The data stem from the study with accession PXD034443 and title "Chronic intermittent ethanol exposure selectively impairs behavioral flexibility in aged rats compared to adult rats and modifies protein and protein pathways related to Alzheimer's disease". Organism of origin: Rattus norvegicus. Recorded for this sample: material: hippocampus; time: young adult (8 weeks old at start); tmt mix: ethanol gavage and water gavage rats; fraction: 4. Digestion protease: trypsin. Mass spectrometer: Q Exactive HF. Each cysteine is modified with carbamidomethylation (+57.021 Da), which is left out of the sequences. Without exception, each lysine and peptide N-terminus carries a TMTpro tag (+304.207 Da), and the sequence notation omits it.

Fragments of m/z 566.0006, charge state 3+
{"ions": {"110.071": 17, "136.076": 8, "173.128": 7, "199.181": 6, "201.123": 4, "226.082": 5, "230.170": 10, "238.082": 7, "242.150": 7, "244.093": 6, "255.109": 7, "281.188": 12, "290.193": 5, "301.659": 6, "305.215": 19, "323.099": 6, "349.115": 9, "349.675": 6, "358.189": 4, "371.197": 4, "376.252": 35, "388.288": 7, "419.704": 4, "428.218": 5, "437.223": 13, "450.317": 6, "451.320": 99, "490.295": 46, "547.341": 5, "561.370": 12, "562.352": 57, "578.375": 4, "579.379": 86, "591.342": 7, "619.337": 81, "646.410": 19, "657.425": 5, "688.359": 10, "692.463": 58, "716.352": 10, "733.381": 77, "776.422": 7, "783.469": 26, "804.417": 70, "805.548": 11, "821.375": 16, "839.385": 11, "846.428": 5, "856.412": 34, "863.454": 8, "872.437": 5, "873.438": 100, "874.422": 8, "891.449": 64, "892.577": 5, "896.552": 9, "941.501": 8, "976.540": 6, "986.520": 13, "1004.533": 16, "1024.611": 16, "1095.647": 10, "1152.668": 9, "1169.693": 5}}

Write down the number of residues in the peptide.
The peptide has 10 residues.

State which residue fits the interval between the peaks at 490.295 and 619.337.
With a residue mass of 129.043, glutamate (E) matches the gap of 129.042.

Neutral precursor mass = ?
1694.980 Da, the result of (m/z minus 1.00728) times 3.

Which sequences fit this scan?
ANENASLLQK
Confidence in the match: near certain, 99%
Competing matches: none found

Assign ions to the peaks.
- int. SL-CO, 173.13
- int. SL, 201.12
- int. NE-H2O, 226.08
- int. LQ, 242.15
- int. NE, 244.09
- y2^2, 290.19
- intact tag, 305.22
- b1, 376.25
- y1, 451.32
- b2, 490.30
- y2-H2O, 561.37
- y2-NH3, 562.35
- y2, 579.38
- a3, 591.34
- b3, 619.34
- y3, 692.46
- b4-NH3, 716.35
- b4, 733.38
- a5, 776.42
- b5, 804.42
- y4, 805.55
- a6, 863.45
- b6-H2O, 873.44
- b6-NH3, 874.42
- b6, 891.45
- y5, 892.58
- a7, 976.54
- b7-H2O, 986.52
- b7, 1004.53

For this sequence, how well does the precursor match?
The calculated value is m/z 566.0010, and the resulting error is -0.7 ppm.

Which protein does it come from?
CAP-Gly domain-containing linker protein 1 (Clip1, Q9JK25), residues 841 to 850; the same sequence is also encoded elsewhere (other genes: 1).